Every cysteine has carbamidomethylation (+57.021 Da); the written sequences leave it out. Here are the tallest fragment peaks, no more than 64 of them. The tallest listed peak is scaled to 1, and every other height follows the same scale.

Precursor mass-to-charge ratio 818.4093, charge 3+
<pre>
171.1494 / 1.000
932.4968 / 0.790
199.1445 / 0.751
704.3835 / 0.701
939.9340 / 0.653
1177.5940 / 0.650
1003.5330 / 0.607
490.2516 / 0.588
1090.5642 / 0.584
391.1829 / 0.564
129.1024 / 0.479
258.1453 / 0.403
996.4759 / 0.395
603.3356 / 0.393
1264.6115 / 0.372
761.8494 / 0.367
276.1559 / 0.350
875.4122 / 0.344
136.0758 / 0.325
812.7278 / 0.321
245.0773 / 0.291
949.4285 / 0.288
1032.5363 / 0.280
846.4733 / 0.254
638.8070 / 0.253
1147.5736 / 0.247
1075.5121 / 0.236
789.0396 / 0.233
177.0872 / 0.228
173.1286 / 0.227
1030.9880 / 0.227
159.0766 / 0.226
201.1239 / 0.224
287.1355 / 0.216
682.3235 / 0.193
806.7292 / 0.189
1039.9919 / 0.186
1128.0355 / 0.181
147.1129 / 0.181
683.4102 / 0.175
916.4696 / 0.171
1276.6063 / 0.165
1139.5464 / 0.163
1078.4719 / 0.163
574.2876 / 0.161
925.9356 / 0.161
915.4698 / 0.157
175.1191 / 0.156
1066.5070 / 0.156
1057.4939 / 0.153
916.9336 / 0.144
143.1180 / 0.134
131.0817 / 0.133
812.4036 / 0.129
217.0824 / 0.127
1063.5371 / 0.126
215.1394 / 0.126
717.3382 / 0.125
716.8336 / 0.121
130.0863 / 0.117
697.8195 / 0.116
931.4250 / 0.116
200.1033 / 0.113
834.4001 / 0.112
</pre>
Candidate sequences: {"VVIKNEYGEDESSADLTIVDEK": "very high"}
Elemental formula: C105H169N25O42; Theoretical neutral mass: 2452.1857 Da; Intensity explained: 70%; Precursor neutral mass: 2452.206 Da; Order taken from the database: I3-E6, G8-E9, D15-L16
Peak identities:
mz,ion
129.1024,y1-H2O
130.0863,y1-NH3
131.0817,int(SA-CO)
136.0758,Y immonium
147.1129,y1
159.0766,int(SA)
171.1494,a2
199.1445,b2
215.1394,int(LT)
217.0824,int(ES)
245.0773,int(ED)
258.1453,y2-H2O
276.1559,y2
391.1829,y3
490.2516,y4
574.2876,b10^2+
603.3356,y5
638.8070,b11^2+
682.3235,b12^2+
683.4102,b6
704.3835,y6
716.8336,b13-H2O^2+
717.3382,b13-H2O^2+ M+1
812.4036,p-H2O^3+
812.7278,p-NH3^3+
846.4733,b7
875.4122,b16^2+
915.4698,y8-NH3
916.4696,y8-NH3 M+1
916.9336,b17-H2O^2+
925.9356,b17^2+
932.4968,y8
1003.5330,y9
1032.5363,b9
1090.5642,y10
1128.0355,y20^2+
1147.5736,b10
1177.5940,y11
1276.6063,b11

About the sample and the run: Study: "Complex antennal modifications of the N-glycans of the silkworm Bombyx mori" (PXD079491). The sample was obtained from Bombyx mori. Enzymatic digestion was performed using trypsin. Peptides were fragmented with HCD and the spectra were recorded on Q Exactive HF.